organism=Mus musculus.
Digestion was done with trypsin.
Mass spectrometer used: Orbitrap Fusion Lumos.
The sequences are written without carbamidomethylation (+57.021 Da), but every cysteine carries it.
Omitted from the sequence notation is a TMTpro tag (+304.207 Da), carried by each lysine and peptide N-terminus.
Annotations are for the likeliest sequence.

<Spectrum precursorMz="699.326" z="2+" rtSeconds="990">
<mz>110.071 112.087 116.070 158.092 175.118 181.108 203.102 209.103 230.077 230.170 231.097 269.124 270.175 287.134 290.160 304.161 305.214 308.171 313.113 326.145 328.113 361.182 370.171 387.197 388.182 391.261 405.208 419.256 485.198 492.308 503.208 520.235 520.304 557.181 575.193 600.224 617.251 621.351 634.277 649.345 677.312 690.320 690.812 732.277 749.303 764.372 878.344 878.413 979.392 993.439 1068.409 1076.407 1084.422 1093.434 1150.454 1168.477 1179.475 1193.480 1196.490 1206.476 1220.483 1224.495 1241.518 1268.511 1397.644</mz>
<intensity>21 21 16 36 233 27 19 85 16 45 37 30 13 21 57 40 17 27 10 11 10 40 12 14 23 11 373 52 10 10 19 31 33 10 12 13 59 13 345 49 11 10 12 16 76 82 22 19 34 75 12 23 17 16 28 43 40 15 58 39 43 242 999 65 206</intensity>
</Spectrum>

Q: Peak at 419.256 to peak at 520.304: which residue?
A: Difference 101.048, in line with threonine (T) (residue mass 101.048).

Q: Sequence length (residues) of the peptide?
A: The peptide has 9 residues.

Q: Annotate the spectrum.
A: 112.087 imm(R-17); 158.092 y1-17; 175.118 y1; 203.102 int. TE-28; 230.077 int. DN; 231.097 int. TE; 287.134 y2-17; 304.161 y2; 305.214 cleaved tag; 387.197 y3-18; 388.182 y3-17; 391.261 a1; 405.208 y3; 419.256 b1; 492.308 a2; 503.208 y4-17; 520.235 y4; 520.304 b2; 617.251 y5-17; 621.351 a3; 634.277 y5; 649.345 b3; 690.320 parent-18^2; 690.812 parent-17^2; 732.277 y6-17; 749.303 y6; 764.372 b4; 878.344 y7; 878.413 b5; 979.392 y8; 993.439 b6; 1397.644 parent

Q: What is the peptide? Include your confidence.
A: NTEDNDTER
Match probability: 99%

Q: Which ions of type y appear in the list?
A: y1, y2, y3, y4, y5, y6, y7 and y8.